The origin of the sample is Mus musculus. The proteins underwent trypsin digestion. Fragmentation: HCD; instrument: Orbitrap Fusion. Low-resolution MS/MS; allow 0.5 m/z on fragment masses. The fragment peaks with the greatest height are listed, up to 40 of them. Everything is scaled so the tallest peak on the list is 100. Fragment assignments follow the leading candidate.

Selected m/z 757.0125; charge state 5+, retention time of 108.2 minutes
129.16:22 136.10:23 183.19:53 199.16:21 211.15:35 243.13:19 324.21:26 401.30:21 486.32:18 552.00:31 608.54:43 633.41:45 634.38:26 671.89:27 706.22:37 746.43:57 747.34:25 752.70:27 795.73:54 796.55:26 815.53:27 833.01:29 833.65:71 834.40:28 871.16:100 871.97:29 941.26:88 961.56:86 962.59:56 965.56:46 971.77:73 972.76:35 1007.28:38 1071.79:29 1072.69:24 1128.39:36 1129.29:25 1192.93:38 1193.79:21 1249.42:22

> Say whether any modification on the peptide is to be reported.
No modifications to list.

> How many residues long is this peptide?
It has 33 residues.

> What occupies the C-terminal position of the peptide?
R, that is, arginine.

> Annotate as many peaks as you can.
401.30 y3+ | 965.56 y8+ | 552.00 y9++ | 608.54 y10++ | 971.77 y17++ | 1007.28 y18++ | 671.89 y18+++ | 1071.79 y19++ | 1128.39 y20++ | 752.70 y20+++ | 1192.93 y21++ | 795.73 y21+++ | 1249.42 y22++ | 871.16 y23+++ | 941.26 y25+++ | 486.32 b4+ | 633.41 b5+ | 746.43 b6+ | 961.56 b8+ | 815.53 b7-H2O+ | 136.10 imm Y | 747.34 b6+ iso1 | 962.59 b8+ iso1

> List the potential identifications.
SREIFLSQPILLELEAPLKICGDIHGQYTDLLR (high)